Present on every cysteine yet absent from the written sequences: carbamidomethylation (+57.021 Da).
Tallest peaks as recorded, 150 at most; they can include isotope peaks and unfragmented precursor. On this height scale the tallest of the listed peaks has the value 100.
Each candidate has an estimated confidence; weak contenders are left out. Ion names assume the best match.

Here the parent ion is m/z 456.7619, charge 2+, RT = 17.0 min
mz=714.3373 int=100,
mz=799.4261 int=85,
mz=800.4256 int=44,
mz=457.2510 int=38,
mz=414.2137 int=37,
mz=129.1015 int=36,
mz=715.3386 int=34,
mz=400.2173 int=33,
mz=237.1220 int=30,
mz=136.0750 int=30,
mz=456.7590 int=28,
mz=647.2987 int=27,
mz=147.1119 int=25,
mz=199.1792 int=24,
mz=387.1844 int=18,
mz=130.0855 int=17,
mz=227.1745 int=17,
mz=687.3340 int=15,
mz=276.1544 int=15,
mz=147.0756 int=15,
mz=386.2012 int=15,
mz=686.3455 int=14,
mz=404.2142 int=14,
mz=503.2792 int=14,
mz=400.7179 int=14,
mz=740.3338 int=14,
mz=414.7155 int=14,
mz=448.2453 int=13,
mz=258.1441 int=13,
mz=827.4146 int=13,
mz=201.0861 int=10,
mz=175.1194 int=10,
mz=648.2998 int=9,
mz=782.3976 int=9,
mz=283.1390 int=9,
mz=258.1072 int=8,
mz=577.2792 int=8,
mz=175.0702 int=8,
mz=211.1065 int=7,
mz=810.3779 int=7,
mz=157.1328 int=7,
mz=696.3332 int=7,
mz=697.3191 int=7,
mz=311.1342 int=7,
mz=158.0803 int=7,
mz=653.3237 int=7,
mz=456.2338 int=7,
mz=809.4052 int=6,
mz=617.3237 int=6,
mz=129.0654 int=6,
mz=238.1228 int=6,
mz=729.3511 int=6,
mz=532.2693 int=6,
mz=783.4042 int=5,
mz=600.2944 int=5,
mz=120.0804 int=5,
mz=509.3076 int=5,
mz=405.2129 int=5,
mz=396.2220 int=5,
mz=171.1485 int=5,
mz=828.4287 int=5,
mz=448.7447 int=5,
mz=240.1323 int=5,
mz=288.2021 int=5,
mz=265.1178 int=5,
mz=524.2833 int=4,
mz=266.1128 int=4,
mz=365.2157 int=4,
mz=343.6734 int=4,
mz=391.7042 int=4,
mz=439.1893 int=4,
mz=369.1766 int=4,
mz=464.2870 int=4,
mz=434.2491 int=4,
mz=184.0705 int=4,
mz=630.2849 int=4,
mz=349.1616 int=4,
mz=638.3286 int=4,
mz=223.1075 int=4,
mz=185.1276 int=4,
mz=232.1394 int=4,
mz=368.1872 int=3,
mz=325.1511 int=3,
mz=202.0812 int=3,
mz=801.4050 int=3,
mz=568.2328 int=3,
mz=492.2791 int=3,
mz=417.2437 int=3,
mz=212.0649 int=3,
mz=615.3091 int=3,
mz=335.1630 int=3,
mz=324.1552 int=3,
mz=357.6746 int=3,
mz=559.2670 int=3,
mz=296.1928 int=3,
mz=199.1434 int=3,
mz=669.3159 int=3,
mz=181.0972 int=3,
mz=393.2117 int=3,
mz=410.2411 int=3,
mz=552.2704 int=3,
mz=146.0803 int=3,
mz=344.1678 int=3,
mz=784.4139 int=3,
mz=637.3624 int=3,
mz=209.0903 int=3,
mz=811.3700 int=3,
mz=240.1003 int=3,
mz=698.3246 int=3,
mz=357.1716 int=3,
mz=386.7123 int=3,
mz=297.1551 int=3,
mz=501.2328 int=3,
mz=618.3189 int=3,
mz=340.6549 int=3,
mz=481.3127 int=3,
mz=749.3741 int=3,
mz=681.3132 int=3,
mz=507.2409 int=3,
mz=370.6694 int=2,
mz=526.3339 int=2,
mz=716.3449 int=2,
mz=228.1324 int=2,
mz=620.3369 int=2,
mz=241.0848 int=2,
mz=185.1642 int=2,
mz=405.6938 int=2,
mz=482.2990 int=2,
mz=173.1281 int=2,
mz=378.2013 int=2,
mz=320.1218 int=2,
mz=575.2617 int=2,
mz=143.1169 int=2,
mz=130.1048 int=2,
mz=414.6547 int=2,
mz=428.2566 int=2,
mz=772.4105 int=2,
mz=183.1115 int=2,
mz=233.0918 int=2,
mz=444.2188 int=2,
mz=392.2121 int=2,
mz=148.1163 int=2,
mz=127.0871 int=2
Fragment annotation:
y1 147.1119
y2 276.1544
y3 404.2142
y4 503.2792
y5 617.3237
y6 686.3455
y6^2+ 343.6734
y7 799.4261
y7^2+ 400.2173
b2 227.1745
b3 296.1928
b4 410.2411
b5 509.3076
b6 637.3624
y1-H2O 129.1015
y1-NH3 130.0855
y2-H2O 258.1441
y3-H2O 386.2012
y3-NH3 387.1844
y5-NH3 600.2944
y6-NH3 669.3159
y6-NH3^2+ 335.1630
y7-NH3 782.3976
y7-NH3^2+ 391.7042
b4-NH3 393.2117
b5-NH3 492.2791
b6-NH3 620.3369
b7-NH3 749.3741
a2 199.1792
a5 481.3127
prec-NH3^2+ 448.2453
prec^2+ 456.7590
S[-18.0106]NV internal 283.1390
LS[-18.0106]N internal 297.1551
LS[-18.0106]NV internal 396.2220
y1-H2O M+1 130.1048
y1 M+1 148.1163
y7^2+ M+1 400.7179
prec-NH3^2+ M+1 448.7447
y7-NH3 M+1 783.4042
y7-NH3 M+2 784.4139
y7 M+1 800.4256
Match: LLS[-18.0106]NVQEK
Est. probability: 0.90
Calculated monoisotopic mass: 911.5076 Da
Error: +1.8 ppm
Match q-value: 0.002
Protein: Vitellogenin-6 (vit-6, P18948)
Measured neutral mass: 911.509 Da
Order not shown by the fragments: none

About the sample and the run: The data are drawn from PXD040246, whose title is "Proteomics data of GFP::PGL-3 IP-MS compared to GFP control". Species sampled: Caenorhabditis elegans. Sample conditions: material: embryos; treatment: heat stress (26 °C); extract: GFP-Trap immunoprecipitation. Proteolytic enzyme: trypsin. Tandem mass spectra were obtained on Orbitrap Exploris 480 by means of HCD fragmentation.